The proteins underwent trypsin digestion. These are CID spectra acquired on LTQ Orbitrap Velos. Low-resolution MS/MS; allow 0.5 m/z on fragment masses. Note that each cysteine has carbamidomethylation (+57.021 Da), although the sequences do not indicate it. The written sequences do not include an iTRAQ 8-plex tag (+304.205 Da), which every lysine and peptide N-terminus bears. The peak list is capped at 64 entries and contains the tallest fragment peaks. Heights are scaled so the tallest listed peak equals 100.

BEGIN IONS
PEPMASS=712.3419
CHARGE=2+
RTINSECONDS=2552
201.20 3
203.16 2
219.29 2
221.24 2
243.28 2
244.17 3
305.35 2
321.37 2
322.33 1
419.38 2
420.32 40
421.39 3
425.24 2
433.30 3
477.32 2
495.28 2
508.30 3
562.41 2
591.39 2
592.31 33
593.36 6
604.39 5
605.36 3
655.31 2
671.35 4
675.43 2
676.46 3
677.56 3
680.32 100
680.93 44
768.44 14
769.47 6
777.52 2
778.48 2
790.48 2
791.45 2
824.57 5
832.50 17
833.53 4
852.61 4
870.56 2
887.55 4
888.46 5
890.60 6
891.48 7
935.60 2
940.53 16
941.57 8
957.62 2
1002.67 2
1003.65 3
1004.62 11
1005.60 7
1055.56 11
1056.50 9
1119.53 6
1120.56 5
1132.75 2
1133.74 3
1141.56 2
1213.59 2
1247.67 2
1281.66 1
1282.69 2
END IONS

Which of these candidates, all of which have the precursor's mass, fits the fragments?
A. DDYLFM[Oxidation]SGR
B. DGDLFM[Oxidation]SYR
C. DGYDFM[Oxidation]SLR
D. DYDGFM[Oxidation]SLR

(B)
The b and y ions that match come to 2 for A, 7 for B, 3 for C and 3 for D.

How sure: very likely
Ion assignments: 420.32 = b1 | 592.31 = b3 | 832.50 = y6 | 1004.62 = y8 | 1005.60 = y8 isotope | 593.36 = b3 isotope | 824.57 = a5 | 833.53 = y6 isotope | 852.61 = b5 | 421.39 = b1 isotope | 425.24 = y3 | 321.37 = y2-NH3